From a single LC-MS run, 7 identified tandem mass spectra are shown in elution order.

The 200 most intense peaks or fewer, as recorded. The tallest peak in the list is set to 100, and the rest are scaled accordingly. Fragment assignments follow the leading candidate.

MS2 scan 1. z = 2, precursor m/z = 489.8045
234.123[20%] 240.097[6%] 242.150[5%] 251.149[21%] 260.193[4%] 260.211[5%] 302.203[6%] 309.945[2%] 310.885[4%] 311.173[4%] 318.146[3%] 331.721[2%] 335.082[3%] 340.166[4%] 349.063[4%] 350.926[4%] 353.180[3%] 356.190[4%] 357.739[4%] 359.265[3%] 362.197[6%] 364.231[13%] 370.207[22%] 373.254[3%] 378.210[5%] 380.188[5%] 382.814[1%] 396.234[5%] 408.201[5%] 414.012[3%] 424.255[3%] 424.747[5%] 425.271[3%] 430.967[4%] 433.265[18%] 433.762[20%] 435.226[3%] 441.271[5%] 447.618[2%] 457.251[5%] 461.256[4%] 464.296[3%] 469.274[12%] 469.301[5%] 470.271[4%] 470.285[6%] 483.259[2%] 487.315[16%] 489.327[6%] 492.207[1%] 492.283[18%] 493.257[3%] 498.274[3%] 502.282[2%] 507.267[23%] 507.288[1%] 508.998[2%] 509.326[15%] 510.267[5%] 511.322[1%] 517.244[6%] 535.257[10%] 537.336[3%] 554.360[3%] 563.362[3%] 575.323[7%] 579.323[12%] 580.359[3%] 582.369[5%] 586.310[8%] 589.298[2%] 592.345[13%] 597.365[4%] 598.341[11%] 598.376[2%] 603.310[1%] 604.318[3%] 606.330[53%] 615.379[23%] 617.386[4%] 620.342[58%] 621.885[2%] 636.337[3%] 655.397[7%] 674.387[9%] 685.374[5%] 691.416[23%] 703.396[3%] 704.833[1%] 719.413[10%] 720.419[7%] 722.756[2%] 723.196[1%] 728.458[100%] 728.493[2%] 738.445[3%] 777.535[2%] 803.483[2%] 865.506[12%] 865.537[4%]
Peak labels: {"260.193": "y2+ +LK", "359.265": "y3+ +V", "487.315": "y4+ +Q", "615.379": "y5+ +Q", "728.458": "y6+ +L", "865.537": "y7+ +H", "433.265": "y7++", "251.149": "b2+ +LH", "364.231": "b3+ +L", "492.283": "b4+ +Q", "620.342": "b5+ +Q", "719.413": "b6+ +V", "470.285": "y4-NH3+", "598.341": "y5-NH3+", "424.747": "y7-NH3++", "603.310": "b5-NH3+", "464.296": "a4+", "691.416": "a6+", "356.190": "internal QQV", "370.207": "internal LQQ", "469.274": "internal LQQV", "720.419": "b6+ isotope"}
Best match: LHLQQVLK [firm, 99%]
Explained intensity: 47% | Bonds covered: 6 of 7

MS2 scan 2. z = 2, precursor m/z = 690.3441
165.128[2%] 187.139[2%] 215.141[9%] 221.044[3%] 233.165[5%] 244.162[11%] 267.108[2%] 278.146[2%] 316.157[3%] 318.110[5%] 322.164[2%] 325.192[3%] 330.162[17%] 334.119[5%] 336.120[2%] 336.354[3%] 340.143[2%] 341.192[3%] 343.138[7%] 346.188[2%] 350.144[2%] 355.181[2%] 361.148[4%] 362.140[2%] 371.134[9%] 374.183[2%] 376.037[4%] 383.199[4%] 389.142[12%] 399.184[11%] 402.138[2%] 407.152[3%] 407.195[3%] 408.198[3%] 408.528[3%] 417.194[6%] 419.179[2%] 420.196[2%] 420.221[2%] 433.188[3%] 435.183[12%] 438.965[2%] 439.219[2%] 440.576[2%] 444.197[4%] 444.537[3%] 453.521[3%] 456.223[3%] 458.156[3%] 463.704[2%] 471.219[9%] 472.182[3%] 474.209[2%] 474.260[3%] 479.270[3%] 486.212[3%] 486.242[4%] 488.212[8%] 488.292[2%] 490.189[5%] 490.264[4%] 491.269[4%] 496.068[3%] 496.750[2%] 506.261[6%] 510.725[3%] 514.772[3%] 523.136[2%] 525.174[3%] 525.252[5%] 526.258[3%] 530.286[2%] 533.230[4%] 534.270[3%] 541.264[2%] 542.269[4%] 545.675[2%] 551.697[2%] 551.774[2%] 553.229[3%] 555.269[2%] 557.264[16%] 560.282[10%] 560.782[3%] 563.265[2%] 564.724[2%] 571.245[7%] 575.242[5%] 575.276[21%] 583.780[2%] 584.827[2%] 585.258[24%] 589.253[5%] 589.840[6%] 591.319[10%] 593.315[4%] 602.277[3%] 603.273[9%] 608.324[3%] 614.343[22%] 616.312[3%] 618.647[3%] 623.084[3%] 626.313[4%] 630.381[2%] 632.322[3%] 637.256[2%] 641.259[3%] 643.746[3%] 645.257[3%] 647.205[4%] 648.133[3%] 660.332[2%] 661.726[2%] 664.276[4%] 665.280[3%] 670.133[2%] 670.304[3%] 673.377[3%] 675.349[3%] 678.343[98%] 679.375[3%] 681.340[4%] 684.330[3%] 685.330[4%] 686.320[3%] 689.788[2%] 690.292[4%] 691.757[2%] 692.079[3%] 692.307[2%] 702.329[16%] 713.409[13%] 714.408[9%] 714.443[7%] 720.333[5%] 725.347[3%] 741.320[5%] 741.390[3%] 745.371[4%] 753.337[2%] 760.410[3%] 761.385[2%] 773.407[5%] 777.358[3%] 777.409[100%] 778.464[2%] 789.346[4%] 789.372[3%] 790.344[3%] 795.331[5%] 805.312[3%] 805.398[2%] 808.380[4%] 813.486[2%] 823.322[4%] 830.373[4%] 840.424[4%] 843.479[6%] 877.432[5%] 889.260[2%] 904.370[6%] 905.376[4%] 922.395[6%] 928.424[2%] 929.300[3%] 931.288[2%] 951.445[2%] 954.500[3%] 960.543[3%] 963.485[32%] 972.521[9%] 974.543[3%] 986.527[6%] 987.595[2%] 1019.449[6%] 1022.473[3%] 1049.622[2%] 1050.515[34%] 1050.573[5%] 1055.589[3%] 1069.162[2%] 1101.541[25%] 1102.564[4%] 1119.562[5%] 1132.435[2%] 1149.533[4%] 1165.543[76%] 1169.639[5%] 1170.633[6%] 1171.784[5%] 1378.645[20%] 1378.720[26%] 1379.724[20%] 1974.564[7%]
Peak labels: {"244.162": "y2+ +PK", "490.264": "y4+ +M[+15.9949]V", "591.319": "y5+ +T", "678.343": "y6+ +S", "777.409": "y7+ +V", "963.485": "y8+ +W", "1050.515": "y9+ +S", "1165.543": "y10+ +D", "215.141": "b2+ +TI", "330.162": "b3+ +D", "417.194": "b4+ +S", "603.273": "b5+ +W", "702.329": "b6+ +V", "789.372": "b7+ +S", "614.343": "y6-CH4SO+", "660.332": "y6-H2O+", "713.409": "y7-CH4SO+", "986.527": "y9-CH4SO+", "1101.541": "y10-CH4SO+", "399.184": "b4-H2O+", "585.258": "b5-H2O+", "684.330": "b6-H2O+", "1019.449": "b9-H2O+", "187.139": "a2+", "575.276": "a5+", "681.340": "p-H2O++", "318.110": "internal STM[+15.9949]-H2O", "336.120": "internal STM[+15.9949]", "371.134": "internal DSW-H2O", "389.142": "internal DSW", "435.183": "internal VSTM[+15.9949]", "488.212": "internal DSWV", "714.408": "y7-CH4SO+ isotope"}
Best match: TIDSWVSTM[+15.9949]VPK [firm, 99%]
Explained intensity: 50% | Bonds covered: 8 of 11

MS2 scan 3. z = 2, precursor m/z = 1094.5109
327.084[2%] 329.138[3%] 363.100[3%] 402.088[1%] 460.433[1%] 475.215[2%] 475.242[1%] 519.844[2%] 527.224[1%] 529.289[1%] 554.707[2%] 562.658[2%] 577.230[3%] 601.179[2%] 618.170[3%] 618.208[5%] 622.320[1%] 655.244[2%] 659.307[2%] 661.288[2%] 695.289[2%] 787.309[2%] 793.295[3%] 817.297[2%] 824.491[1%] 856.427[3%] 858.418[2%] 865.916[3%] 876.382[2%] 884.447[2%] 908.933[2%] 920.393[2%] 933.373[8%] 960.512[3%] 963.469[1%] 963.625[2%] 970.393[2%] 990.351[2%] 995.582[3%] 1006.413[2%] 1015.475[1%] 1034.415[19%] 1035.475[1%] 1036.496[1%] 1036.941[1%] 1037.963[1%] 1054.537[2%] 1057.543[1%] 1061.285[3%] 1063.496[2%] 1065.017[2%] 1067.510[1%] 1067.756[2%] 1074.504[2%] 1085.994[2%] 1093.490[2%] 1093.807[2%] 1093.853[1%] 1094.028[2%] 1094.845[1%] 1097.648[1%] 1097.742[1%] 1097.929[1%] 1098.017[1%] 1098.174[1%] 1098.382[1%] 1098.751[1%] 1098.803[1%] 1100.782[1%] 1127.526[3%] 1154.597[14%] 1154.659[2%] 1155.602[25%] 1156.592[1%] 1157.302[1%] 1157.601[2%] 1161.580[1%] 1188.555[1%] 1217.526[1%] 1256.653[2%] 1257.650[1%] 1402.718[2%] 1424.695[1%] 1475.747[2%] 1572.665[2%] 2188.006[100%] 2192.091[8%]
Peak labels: {"960.512": "y9+", "1057.543": "y10+ +P", "529.289": "y10++", "1154.597": "y11+ +P", "1402.718": "y13+ +FT", "865.916": "y16++ +C[+57.0215]PA", "329.138": "b4+", "618.208": "b6+ +EC[+57.0215]", "933.373": "b9+ +PAF", "1034.415": "b10+ +T", "1572.665": "b16+", "1085.994": "p-NH3++", "2188.006": "p+"}
Best match: AAGEEC[+57.0215]PAFTPPGGETLDQLK [good, 90%]
Explained intensity: 52% | Bonds covered: 9 of 20

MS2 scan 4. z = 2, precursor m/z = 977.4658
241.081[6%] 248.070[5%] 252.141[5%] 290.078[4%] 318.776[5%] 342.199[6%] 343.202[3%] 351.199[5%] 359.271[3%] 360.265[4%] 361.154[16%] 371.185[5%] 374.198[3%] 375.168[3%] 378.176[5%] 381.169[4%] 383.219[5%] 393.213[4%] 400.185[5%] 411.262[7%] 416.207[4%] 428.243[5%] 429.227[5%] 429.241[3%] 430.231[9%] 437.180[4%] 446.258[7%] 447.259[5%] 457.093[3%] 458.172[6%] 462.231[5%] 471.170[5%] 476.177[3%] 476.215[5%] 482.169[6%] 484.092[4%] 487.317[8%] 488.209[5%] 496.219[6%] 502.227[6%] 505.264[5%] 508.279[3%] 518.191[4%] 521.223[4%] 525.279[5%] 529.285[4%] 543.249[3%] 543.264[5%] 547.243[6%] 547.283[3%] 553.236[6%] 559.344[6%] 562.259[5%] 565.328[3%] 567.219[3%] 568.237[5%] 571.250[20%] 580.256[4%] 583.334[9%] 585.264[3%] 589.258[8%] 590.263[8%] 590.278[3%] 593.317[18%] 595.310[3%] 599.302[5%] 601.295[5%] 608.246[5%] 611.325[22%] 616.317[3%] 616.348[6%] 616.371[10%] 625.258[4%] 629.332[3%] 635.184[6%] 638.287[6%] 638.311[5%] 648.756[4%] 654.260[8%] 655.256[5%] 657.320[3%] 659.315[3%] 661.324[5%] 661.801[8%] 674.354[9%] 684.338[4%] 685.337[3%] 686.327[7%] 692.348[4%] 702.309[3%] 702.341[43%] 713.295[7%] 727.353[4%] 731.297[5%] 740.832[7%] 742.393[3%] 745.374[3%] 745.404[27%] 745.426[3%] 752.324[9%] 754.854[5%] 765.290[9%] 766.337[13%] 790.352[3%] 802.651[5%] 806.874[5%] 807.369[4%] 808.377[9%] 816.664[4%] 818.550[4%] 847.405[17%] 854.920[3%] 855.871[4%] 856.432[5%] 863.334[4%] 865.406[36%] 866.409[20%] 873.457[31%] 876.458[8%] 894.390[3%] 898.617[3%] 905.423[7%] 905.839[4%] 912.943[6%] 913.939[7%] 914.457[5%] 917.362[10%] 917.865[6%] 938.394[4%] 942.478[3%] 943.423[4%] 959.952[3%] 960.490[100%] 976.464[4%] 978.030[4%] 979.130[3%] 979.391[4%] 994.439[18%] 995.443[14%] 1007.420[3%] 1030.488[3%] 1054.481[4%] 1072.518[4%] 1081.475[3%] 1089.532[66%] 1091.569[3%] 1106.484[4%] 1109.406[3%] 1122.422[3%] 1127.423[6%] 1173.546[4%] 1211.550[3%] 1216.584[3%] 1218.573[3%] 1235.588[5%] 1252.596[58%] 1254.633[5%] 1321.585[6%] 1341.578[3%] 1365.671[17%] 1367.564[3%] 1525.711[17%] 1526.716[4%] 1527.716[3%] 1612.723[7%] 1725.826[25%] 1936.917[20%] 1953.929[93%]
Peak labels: {"487.317": "y4+", "616.371": "y5+ +E", "745.404": "y6+ +E", "873.457": "y7+ +Q", "960.490": "y8+ +S", "1089.532": "y9+ +E", "1252.596": "y10+ +Y", "1365.671": "y11+ +L", "1525.711": "y12+ +C[+57.0215]", "1612.723": "y13+ +S", "806.874": "y13++", "1725.826": "y14+ +L", "912.943": "y15++ +V", "342.199": "b3+ +EVL", "429.227": "b4+ +S", "589.258": "b5+ +C[+57.0215]", "702.341": "b6+ +L", "865.406": "b7+ +Y", "994.439": "b8+ +E", "1081.475": "b9+ +S", "856.432": "y7-NH3+", "942.478": "y8-H2O+", "1072.518": "y9-NH3+", "1235.588": "y10-NH3+", "754.854": "y12-NH3++", "571.250": "b5-H2O+", "684.338": "b6-H2O+", "847.405": "b7-H2O+", "1953.929": "p+", "437.180": "internal C[+57.0215]LY", "343.202": "b3+ isotope", "685.337": "b6-H2O+ isotope", "807.369": "y13++ isotope", "866.409": "b7+ isotope", "995.443": "b8+ isotope", "1526.716": "y12+ isotope", "1527.716": "y12+ 2nd isotope"}
Best match: EVLSC[+57.0215]LYESQEEQLVK [firm, 99%]
Explained intensity: 51% | Bonds covered: 12 of 15

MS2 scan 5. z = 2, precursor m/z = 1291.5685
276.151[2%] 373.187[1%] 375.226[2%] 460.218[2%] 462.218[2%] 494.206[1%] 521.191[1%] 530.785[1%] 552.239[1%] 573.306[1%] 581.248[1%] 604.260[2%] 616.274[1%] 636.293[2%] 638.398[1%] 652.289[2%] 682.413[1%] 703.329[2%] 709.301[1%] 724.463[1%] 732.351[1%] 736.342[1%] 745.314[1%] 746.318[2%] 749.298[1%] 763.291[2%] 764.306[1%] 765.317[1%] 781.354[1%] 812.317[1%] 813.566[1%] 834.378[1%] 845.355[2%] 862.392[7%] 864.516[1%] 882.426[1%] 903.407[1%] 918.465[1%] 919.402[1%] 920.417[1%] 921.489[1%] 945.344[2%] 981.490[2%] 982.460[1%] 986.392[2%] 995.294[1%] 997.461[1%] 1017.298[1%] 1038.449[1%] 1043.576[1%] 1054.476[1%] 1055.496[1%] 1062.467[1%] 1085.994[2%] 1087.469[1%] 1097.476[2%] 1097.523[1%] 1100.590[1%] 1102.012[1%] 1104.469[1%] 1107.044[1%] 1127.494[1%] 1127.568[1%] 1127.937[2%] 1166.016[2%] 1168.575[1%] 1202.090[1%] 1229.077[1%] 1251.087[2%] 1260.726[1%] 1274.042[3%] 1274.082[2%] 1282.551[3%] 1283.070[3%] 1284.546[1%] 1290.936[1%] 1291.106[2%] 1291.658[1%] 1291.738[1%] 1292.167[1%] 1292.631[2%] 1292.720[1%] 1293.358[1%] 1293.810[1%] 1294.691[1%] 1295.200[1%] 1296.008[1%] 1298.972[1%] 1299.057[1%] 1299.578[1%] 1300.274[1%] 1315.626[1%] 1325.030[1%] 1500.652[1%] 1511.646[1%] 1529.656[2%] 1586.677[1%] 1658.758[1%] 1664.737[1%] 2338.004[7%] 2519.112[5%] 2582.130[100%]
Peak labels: {"276.151": "y2+ +EK", "375.226": "y3+ +V", "636.293": "y5+ +NM[+15.9949]", "882.426": "y7+ +FV", "997.461": "y8+ +D", "1054.476": "y9+ +G", "1500.652": "y13+", "2338.004": "y21+", "373.187": "b3+ +IMQ", "460.218": "b4+ +S", "862.392": "b8+", "919.402": "b9+ +G", "616.274": "b6-H2O+", "745.314": "b7-H2O+", "845.355": "b8-NH3+", "1511.646": "b14-NH3+", "1282.551": "p-H2O++", "1283.070": "p-NH3++", "2582.130": "p+"}
Best match: IMQSSSEVGYDAM[+15.9949]LGDFVNM[+15.9949]VEK [good, 90%]
Explained intensity: 59% | Bonds covered: 12 of 22

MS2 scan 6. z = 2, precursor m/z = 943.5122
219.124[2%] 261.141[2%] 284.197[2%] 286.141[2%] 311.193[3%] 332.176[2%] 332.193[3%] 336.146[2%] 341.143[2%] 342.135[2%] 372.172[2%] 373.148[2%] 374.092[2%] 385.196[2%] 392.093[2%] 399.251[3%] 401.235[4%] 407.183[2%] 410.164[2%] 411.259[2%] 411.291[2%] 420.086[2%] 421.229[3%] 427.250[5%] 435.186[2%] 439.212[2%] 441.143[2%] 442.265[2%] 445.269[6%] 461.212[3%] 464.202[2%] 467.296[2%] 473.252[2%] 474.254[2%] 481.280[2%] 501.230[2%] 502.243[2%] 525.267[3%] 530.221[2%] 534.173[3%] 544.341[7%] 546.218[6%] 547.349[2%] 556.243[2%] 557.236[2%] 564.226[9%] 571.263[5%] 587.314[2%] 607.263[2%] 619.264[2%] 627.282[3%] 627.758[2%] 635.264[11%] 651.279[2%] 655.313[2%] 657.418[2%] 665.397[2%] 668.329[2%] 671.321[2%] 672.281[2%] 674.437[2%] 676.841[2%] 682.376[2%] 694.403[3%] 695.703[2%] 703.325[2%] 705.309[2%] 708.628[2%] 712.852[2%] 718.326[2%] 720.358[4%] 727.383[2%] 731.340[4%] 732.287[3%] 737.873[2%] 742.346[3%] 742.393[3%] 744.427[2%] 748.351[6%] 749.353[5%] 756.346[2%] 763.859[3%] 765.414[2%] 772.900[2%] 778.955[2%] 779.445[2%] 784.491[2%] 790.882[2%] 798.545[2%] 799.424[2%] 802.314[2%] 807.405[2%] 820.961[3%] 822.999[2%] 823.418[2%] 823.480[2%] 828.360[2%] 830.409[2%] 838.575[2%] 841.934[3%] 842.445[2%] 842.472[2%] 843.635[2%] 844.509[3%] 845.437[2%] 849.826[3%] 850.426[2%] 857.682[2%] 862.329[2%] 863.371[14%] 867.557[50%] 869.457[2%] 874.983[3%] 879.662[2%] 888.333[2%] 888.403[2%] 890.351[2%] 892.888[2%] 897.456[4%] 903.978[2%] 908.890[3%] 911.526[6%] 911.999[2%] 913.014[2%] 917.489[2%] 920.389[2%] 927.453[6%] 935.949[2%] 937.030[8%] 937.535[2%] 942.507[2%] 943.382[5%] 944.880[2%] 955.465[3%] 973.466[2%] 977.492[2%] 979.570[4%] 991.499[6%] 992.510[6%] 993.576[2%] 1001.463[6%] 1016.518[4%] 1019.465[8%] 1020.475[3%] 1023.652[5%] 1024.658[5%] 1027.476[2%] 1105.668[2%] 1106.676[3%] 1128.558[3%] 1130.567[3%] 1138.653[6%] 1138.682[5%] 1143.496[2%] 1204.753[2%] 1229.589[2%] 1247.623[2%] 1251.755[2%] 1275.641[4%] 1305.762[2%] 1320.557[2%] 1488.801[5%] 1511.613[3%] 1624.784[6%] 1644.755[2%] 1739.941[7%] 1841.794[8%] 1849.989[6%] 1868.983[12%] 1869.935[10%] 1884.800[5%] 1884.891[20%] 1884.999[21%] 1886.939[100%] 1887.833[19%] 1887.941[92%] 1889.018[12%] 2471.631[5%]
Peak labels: {"332.193": "y3+ +ANK", "445.269": "y4+ +L", "544.341": "y5+ +V", "657.418": "y6+ +L", "867.557": "y8+ +PI", "1023.652": "y10+ +GV", "1138.682": "y11+ +D", "1251.755": "y12+ +L", "435.186": "b4+", "564.226": "b5+ +E", "635.264": "b6+ +A", "748.351": "b7+ +L", "863.371": "b8+ +D", "920.389": "b9+ +G", "1019.465": "b10+ +V", "1229.589": "b12+ +PI", "1739.941": "b17+", "1305.762": "y13-NH3+", "546.218": "b5-H2O+", "571.263": "b6-CH4SO+", "955.465": "b10-CH4SO+", "1001.463": "b10-H2O+", "720.358": "a7+", "284.197": "internal VLA", "749.353": "b7+ isotope", "1020.475": "b10+ isotope", "1024.658": "y10+ isotope"}
Best match: M[+15.9949]VTSEALDGVPILVLANK [firm, 99%]
Explained intensity: 22% | Bonds covered: 12 of 17

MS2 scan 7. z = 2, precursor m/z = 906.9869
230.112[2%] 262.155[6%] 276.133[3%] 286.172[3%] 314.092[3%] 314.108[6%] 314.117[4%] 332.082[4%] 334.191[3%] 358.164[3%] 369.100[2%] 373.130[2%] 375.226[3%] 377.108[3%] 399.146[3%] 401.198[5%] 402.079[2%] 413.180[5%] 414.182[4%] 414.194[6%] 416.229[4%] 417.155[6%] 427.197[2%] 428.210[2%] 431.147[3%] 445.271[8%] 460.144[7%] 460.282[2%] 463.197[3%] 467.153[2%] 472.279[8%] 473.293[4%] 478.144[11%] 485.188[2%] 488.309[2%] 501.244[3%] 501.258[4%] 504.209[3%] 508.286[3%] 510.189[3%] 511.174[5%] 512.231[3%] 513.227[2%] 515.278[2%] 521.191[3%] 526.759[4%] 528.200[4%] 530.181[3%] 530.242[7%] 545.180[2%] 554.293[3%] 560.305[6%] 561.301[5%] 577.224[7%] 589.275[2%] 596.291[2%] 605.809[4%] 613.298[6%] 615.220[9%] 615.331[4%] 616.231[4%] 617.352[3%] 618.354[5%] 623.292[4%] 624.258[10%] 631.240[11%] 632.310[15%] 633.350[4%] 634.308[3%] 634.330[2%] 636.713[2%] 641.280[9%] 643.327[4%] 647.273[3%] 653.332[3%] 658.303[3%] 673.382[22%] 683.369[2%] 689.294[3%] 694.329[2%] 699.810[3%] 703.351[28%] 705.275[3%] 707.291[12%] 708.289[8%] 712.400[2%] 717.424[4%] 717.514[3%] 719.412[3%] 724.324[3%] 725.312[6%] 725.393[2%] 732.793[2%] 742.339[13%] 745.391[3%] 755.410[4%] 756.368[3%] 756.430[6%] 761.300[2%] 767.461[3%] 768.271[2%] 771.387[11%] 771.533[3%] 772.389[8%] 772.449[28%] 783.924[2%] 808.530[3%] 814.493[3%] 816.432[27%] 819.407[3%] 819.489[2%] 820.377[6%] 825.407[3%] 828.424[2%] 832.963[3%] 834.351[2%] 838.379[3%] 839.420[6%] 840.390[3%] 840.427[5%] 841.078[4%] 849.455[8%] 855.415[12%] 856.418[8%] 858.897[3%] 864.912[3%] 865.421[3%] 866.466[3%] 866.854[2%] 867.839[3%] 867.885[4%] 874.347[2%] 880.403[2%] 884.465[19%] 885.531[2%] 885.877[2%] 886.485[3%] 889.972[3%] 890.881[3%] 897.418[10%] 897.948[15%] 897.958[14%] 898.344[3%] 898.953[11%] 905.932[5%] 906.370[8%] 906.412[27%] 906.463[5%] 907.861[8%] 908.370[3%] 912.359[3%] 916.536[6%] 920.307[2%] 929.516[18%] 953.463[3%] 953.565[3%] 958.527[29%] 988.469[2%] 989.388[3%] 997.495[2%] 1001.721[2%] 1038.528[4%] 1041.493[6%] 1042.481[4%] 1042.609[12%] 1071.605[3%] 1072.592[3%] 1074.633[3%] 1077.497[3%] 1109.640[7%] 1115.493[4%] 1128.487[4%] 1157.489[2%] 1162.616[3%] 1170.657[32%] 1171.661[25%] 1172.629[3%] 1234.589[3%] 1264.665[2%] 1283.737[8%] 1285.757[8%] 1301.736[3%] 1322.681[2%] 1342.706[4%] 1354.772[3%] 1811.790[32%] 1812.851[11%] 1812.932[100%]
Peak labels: {"262.155": "y2+ +SR", "375.226": "y3+ +I", "472.279": "y4+ +P", "632.310": "y5+ +C[+57.0215]", "703.351": "y6+ +A", "816.432": "y7+ +L", "929.516": "y8+ +L", "1042.609": "y9+ +I", "1170.657": "y10+ +Q", "1283.737": "y11+ +L", "1354.772": "y12+ +A", "358.164": "b3+ +LED", "530.242": "b5+ +TA", "643.327": "b6+ +L", "771.387": "b7+ +Q", "884.465": "b8+ +I", "719.412": "y13-H2O++", "512.231": "b5-H2O+", "866.466": "b8-H2O+", "615.331": "a6+", "286.172": "internal TAL", "401.198": "internal DTAL", "417.155": "internal EDTA", "772.389": "b7+ isotope", "1171.661": "y10+ isotope"}
Best match: LEDTALQILLAC[+57.0215]PISR [firm, 99%]
Explained intensity: 23% | Bonds covered: 12 of 15

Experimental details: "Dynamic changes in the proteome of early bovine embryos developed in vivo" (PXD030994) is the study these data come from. Organism: Bos taurus. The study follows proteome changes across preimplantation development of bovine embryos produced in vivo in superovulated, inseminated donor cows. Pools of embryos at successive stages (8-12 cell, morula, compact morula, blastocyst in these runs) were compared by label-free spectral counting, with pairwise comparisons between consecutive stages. Experimental condition: strain: Holstein (donor dams); material: pooled embryos; setting: developed in vivo; time: blastocyst. The peptides come from proteins digested with trypsin. The instrument used was timsTOF Pro.